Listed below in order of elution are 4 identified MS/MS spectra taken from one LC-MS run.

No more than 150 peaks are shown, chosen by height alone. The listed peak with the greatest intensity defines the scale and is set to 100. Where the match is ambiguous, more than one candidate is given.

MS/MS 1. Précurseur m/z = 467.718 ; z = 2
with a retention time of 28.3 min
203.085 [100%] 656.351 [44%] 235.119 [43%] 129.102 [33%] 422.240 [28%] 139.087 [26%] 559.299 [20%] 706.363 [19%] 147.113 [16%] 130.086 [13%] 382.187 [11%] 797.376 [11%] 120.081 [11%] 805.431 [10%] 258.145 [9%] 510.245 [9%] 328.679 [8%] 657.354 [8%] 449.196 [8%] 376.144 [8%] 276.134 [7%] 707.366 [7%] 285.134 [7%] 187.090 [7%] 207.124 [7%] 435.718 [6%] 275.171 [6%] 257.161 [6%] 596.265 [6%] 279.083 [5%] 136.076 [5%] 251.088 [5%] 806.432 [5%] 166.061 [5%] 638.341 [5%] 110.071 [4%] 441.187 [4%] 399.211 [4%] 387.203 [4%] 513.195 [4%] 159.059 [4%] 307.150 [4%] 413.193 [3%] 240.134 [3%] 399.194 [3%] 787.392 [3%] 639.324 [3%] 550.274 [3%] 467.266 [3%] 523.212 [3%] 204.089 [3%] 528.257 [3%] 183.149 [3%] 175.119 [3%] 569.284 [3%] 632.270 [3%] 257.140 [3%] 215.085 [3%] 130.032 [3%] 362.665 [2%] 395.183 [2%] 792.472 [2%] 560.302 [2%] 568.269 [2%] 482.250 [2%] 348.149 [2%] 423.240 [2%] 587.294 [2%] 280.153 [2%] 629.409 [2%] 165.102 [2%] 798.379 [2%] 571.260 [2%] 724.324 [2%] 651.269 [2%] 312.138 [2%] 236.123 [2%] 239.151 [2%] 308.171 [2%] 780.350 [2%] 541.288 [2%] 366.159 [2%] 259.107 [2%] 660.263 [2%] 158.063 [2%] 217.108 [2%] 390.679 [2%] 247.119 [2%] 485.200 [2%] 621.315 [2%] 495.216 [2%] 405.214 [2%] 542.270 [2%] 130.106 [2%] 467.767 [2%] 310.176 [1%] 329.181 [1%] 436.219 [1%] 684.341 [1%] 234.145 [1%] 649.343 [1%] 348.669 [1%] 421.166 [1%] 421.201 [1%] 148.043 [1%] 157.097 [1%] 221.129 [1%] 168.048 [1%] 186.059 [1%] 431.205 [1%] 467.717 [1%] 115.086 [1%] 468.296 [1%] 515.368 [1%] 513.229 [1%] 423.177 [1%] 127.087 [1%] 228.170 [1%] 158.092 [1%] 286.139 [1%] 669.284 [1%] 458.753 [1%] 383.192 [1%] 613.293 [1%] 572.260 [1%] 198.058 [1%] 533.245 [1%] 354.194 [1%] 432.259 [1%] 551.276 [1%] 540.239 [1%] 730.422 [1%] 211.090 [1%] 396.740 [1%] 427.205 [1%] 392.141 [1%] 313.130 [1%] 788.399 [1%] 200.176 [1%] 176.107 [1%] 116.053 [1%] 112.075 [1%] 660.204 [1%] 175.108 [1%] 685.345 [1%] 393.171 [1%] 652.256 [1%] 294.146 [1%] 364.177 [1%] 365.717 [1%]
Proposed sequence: M[+15.9949]MPHFQK (almost certain, 98%)
Modified residues: oxidation on M1
Organism: Homo sapiens
Annotation:
- y5, 656.351
- y1-H2O, 129.102
- y3, 422.240
- y4, 559.299
- y1, 147.113
- y1-NH3, 130.086
- internal PHF, 382.187
- Imm-F, 120.081
- y2-NH3, 258.145
- internal PHFQ, 510.245
- y5 2+, 328.679
- y5 isotope, 657.354
- b4-CH4SO, 449.196
- prec-CH4SO 2+, 435.718
- y2, 275.171
- y2-H2O, 257.161
- b5-CH4SO, 596.265
- b2, 279.083
- a2, 251.088
- Imm-H, 110.071
- b4, 513.195
- internal HFQ, 413.193
- y6, 787.392
- y5-NH3, 639.324
- a5, 632.270
- b2-CH4SO, 215.085
- y4 isotope, 560.302
- y3 isotope, 423.240
- y4 2+, 280.153
- b6-CH4SO, 724.324
- b3-CH4SO, 312.138
- y4-H2O, 541.288
- internal MPH, 366.159
- b5, 660.263
- a4, 485.200
- y3-NH3, 405.214
- y4-NH3, 542.270
- y1-H2O isotope, 130.106
- y5 2+ isotope, 329.181
- prec-CH4SO 2+ isotope, 436.219
- prec 2+, 467.717
- internal MPHF, 513.229
- internal PHF isotope, 383.192
- y6 isotope, 788.399

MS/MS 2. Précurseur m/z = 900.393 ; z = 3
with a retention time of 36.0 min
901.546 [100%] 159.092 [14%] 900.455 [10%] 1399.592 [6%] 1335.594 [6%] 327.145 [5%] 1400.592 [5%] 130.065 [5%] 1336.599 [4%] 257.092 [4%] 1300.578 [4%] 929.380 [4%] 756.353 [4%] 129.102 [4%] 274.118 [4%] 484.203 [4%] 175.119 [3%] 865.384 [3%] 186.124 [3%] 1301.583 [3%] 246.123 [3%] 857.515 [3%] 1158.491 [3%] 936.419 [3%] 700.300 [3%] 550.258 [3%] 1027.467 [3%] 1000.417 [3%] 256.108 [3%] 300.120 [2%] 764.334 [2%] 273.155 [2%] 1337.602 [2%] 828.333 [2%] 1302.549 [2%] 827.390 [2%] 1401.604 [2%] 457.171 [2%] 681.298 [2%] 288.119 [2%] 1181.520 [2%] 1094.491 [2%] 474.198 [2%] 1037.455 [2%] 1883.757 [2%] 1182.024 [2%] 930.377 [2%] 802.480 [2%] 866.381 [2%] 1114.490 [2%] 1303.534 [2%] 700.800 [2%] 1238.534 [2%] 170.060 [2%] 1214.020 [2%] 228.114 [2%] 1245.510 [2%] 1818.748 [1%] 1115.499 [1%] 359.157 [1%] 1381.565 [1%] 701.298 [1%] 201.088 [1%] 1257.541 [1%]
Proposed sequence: WSAEASGKPSPSDPGSGTATM[+15.9949]MNSSSR (highly likely, 85%); or WSAEASGKPSPSDPGSGTATMM[+15.9949]NSSSR (less likely, 5%)
Modified residues: oxidation on M21
Organism: Homo sapiens
Annotation (first sequence):
- Imm-W, 159.092
- y14, 1399.592
- y14-CH4SO, 1335.594
- b3-H2O, 327.145
- y14 isotope, 1400.592
- y14-CH4SO isotope, 1336.599
- b13, 1300.578
- y8, 929.380
- b2, 274.118
- internal PSPSD, 484.203
- y1, 175.119
- y8-CH4SO, 865.384
- internal GK, 186.124
- b13 isotope, 1301.583
- a2, 246.123
- y11, 1158.491
- b20 2+, 936.419
- y14 2+, 700.300
- y5, 550.258
- y9, 1000.417
- b2-H2O, 256.108
- internal PSD, 300.120
- y7-CH4SO, 764.334
- internal SGK, 273.155
- y14-CH4SO 2nd isotope, 1337.602
- y7, 828.333
- y13, 1302.549
- y14 2nd isotope, 1401.604
- y6, 681.298
- internal SAE, 288.119
- y12-CH4SO, 1181.520
- y11-CH4SO, 1094.491
- b4, 474.198
- y8 isotope, 930.377
- y8-CH4SO isotope, 866.381
- y14 2+ isotope, 700.800
- y13-CH4SO, 1238.534
- y12, 1245.510
- internal SAEA, 359.157
- y14 2+ 2nd isotope, 701.298
- internal AE, 201.088

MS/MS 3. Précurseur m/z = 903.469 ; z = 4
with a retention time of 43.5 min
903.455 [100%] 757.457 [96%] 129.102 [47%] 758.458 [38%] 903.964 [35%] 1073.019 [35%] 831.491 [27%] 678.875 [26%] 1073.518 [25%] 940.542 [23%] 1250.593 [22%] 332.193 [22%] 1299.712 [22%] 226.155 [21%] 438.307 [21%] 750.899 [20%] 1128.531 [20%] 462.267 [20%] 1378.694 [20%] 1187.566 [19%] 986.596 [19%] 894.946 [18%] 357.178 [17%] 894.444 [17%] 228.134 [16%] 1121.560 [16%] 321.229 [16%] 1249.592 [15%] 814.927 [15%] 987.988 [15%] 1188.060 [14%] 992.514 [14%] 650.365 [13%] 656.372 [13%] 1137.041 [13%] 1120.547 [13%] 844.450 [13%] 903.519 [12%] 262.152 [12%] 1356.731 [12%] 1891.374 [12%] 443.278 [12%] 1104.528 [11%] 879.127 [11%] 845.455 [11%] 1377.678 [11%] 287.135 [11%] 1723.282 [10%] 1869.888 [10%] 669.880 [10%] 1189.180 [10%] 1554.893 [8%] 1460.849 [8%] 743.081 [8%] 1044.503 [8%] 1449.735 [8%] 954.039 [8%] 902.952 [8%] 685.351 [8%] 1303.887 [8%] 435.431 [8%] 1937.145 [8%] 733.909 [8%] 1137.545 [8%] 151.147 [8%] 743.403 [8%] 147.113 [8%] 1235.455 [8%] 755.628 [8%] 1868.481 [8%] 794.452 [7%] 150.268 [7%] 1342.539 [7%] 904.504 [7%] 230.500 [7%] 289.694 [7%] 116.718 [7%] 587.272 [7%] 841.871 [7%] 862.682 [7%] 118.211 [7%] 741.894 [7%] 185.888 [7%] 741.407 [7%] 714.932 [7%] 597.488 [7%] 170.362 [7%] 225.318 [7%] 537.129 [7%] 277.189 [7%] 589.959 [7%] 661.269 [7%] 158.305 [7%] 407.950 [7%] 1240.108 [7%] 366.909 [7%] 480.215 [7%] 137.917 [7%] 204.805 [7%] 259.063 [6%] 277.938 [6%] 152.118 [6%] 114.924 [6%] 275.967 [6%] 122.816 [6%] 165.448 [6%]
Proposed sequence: KPLVTGSKEPSITQGNTEDQGSGPSETKPVVSISR (highly likely, 90%)
Modified residues: none
Organism: Homo sapiens
Annotation:
- y7, 757.457
- y7 isotope, 758.458
- y21 2+, 1073.019
- y13 2+, 678.875
- y21 2+ isotope, 1073.518
- b9, 940.542
- y12, 1299.712
- b2, 226.155
- b4, 438.307
- y15 2+, 750.899
- y22-NH3 2+, 1128.531
- y4, 462.267
- y23 2+, 1187.566
- y9, 986.596
- b3-H2O, 321.229
- y16 2+, 814.927
- y23 2+ isotope, 1188.060
- y12 2+, 650.365
- y22 2+, 1137.041
- y2, 262.152
- y13, 1356.731
- y8 2+, 443.278
- internal TQG, 287.135
- b13 2+, 669.880
- y20 2+, 1044.503
- b14 2+, 733.909
- y22 2+ isotope, 1137.545
- y15-H2O 2+, 741.894
- b25-NH3 2+, 1240.108

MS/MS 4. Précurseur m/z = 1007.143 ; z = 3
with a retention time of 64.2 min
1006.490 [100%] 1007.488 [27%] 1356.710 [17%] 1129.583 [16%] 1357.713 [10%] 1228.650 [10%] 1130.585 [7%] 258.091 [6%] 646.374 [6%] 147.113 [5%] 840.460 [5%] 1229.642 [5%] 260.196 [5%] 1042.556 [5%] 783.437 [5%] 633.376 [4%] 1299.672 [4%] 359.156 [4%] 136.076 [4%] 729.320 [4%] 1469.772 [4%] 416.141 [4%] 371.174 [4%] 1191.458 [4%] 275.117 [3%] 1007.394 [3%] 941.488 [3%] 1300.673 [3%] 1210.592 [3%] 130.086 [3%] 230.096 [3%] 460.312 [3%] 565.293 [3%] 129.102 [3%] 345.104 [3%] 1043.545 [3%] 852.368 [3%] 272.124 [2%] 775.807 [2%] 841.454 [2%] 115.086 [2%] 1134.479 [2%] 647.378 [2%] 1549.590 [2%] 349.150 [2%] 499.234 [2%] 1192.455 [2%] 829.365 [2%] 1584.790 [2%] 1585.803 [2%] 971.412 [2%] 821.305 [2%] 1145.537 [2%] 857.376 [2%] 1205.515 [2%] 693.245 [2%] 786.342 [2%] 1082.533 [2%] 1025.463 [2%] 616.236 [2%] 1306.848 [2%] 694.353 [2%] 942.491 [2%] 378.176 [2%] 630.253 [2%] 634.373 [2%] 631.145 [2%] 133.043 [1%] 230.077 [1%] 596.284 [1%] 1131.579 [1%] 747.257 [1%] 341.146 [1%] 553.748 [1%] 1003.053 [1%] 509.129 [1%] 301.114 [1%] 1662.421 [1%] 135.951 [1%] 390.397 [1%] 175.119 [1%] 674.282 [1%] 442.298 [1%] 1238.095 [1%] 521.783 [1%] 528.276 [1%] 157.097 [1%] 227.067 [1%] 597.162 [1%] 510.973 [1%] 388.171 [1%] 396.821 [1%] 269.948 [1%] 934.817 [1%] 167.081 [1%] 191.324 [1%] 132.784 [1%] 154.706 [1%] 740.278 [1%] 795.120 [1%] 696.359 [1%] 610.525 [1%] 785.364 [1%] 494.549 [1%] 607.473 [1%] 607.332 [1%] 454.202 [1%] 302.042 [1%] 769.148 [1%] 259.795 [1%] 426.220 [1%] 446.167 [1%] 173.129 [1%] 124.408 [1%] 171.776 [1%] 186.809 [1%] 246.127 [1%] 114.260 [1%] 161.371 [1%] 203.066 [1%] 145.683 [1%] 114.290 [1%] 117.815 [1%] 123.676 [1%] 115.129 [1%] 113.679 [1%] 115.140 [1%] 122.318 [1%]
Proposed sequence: VGDSPC[+57.0215]LGAGGYADNDIGAVSTTGHGESILK selected as M+1 (highly likely, 90%)
Modified residues: carbamidomethylation on C6
Organism: Homo sapiens
Annotation:
- y14, 1356.710
- y11, 1129.583
- y14 isotope, 1357.713
- y12, 1228.650
- y11 isotope, 1130.585
- internal PC[+57.0215], 258.091
- y6, 646.374
- y1, 147.113
- y8, 840.460
- y2, 260.196
- y10, 1042.556
- y7, 783.437
- y13, 1299.672
- b4, 359.156
- Imm-Y, 136.076
- b7, 729.320
- y15, 1469.772
- internal ADND, 416.141
- internal PC[+57.0215]L, 371.174
- y9, 941.488
- y13 isotope, 1300.673
- y1-NH3, 130.086
- internal PC[+57.0215]-CO, 230.096
- y4, 460.312
- y11 2+, 565.293
- a2, 129.102
- internal DND, 345.104
- b3, 272.124
- b12, 1134.479
- y6 isotope, 647.378
- b16, 1549.590
- internal AGGY, 349.150
- internal PC[+57.0215]LGA, 499.234
- y16, 1584.790
- y16 isotope, 1585.803
- b11, 971.412
- y24 2+, 1145.537
- b9, 857.376
- b13, 1205.515
- b8, 786.342
- b6, 616.236
- y9 isotope, 942.491
- Imm-C(cam), 133.043
- internal DN, 230.077
- y11 2nd isotope, 1131.579
- b4-H2O, 341.146
- internal ADN, 301.114
- y4-H2O, 442.298
- y10 2+, 521.783
- b2, 157.097
- internal DS, 203.066

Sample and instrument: This sample is of Homo sapiens origin. Sample details: clinical group: histologically normal; time: adult; material: testis; extract: basic reversed-phase peptide fractionation; method: basic reversed-phase fractionation, LTQ Orbitrap Elite; fraction: 05. Digestion protease: trypsin. Frag. method: HCD.